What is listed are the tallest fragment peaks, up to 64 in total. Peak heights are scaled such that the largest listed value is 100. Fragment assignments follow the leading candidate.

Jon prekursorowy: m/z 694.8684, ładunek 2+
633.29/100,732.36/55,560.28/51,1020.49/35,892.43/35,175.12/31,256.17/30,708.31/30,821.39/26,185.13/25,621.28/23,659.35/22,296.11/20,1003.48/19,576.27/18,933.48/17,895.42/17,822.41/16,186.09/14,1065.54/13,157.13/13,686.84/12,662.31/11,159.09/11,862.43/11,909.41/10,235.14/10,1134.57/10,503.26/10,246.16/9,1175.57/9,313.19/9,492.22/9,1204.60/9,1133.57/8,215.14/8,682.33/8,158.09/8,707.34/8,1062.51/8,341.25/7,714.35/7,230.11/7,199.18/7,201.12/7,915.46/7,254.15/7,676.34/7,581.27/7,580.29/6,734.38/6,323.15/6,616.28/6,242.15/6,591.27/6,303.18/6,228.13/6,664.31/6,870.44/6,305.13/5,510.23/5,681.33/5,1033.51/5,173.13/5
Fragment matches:
175.12,y1
621.28,y6
708.31,y7
821.39,y8
892.43,y9
1020.49,y10
1133.57,y11
1204.60,y12
185.13,b2
256.17,b3
158.09,y1-NH3
157.13,a2
230.11,int TGA
313.19,int AIQ
1134.57,y11 isotope
Match: IAAIQALSGTGAC[+57.0215]R, 0.99
PTMs: carbamidomethylation on C13 | Molecular formula: C57H101N19O19S | Theoretical neutral mass: 1387.7242 Da | Precursor neutral mass: 1387.722 Da | Order not shown by the fragments: I1-A2, G9-C13
Probable second peptide in the scan: QSLEASLAETEGR (2+), giving y5 591.27, y6 662.31, y8 862.43, y10 1062.51

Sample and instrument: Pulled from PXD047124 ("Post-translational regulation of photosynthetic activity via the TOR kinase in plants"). Origin (species): Nicotiana benthamiana. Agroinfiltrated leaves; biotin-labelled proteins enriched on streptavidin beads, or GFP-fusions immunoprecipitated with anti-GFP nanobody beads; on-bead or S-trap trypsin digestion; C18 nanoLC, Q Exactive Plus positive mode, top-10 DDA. Recorded for this sample: material: leaf; treatment: biotin labelling; time: 30 min; extract: streptavidin enrichment of biotinylated proteins. Proteins were digested with trypsin. Precursor fragmentation: HCD.